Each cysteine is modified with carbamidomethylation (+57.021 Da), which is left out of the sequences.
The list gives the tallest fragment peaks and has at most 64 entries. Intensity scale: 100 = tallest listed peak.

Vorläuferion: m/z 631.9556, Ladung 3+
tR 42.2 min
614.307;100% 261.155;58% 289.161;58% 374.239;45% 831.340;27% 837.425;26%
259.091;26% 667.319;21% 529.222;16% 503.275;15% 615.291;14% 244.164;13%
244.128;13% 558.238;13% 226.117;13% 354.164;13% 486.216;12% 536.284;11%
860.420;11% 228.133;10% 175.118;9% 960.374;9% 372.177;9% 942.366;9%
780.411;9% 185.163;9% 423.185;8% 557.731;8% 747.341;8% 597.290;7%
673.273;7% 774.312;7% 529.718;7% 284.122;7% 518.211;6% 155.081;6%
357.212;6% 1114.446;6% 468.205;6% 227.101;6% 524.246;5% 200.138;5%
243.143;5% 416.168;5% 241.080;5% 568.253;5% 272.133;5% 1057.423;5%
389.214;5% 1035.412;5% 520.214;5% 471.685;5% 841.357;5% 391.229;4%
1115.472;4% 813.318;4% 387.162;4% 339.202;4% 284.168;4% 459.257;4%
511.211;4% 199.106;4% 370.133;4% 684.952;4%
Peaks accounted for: y7+ 831.34, b8+ 837.43, b6+ 667.32, y9++ 529.22, y4+ 558.24, b5+ 536.28, y8+ 960.37, y8-H2O+ 942.37, b7+ 780.41, a2+ 185.16, y10++ 557.73, y5+ 673.27, y6+ 774.31, int(GPE) 284.12, y10+ 1114.45, y7++ 416.17, y9+ 1057.42, y9-H2O++ 520.21, y8-H2O++ 471.69, y15++ 841.36, y7-H2O+ 813.32, y2+ 284.17
Peptide: VLDHAMIGPEGTDNCHK
Probability correct: 99%
Mods: only the fixed ones
Molecular formula: C78H124N24O27S2
Theoretical neutral mass: 1892.8509 Da
Precursor mass error: -3.1 ppm
Bond coverage: 11 of 16
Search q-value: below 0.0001
Residues whose order the peaks leave open: V1-L2, D3-A5, N14-C15, H16-K17

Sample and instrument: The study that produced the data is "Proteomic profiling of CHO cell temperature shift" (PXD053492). The analysed material came from Cricetulus griseus. Sample conditions: strain: CHO-K1 (monoclonal antibody producing); material: cells; medium: SFM-II; treatment: temperature shift to 31 °C. Cleavage enzyme: trypsin. Data were collected with HCD fragmentation on Orbitrap Eclipse.